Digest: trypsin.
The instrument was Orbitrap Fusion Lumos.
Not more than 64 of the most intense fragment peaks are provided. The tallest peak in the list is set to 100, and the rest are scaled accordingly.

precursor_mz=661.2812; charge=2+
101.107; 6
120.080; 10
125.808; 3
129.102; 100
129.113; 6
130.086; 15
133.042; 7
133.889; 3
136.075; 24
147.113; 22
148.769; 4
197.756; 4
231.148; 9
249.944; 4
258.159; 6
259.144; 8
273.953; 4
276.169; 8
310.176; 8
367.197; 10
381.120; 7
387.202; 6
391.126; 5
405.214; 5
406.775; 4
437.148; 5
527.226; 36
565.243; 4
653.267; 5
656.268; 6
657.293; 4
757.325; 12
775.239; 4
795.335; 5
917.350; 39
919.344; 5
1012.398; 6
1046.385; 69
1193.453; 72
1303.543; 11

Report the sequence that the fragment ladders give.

With a charge of 2+, the precursor at m/z 661.2812 amounts to 1320.548 Da as a neutral molecule.

y ladder, starting at 19.018 for water plus a proton, read from the C-terminus:
y1 147.113: +128.095 = K
y2 310.176: +163.063 = Y
y3 367.197: +57.021 = G
y4 527.226: +160.029 = C(+57.02)
y5 656.268: +129.042 = E
y6 757.325: +101.057 = T
y7 917.350: +160.025 = C(+57.02)
y8 1046.385: +129.035 = E
y9 1193.453: +147.068 = F
Last y ion to MH+: 128.10 = K

From a start of one proton (1.007), the b ions read from the N-terminal end:
b2 276.169: +275.162 = maybe F + K; order not shown
b3 405.214: +129.045 = E
b4 565.243: +160.029 = C(+57.02)
b6 795.335: +230.092 = maybe E + T, or M + V; order not shown
b8 1012.398: +217.063 = maybe C(+57.02) + G; order not shown
Last b ion to MH+ minus water: 291.15 = maybe K + Y; order not shown

Match: KFEC(cam)TEC(cam)GYK, calculated mass 1320.548 Da.

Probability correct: 99%
Peak labels: 129.102 -> y(1)-H2O | 1193.453 -> y(9) | 1046.385 -> y(8) | 917.350 -> y(7) | 527.226 -> y(4) | 136.075 -> Imm-Y | 147.113 -> y(1) | 130.086 -> y(1)-NH3 | 757.325 -> y(6) | 367.197 -> y(3) | 120.080 -> Imm-F | 259.144 -> b(2)-NH3 | 276.169 -> b(2) | 310.176 -> y(2) | 381.120 -> internal C(cam)GY | 133.042 -> Imm-C(cam) | 656.268 -> y(5) | 258.159 -> b(2)-H2O | 101.107 -> a(1) | 1012.398 -> b(8) | 387.202 -> b(3)-H2O | 391.126 -> internal EC(cam)T | 795.335 -> b(6) | 405.214 -> b(3) | 437.148 -> internal FEC(cam) | 565.243 -> b(4)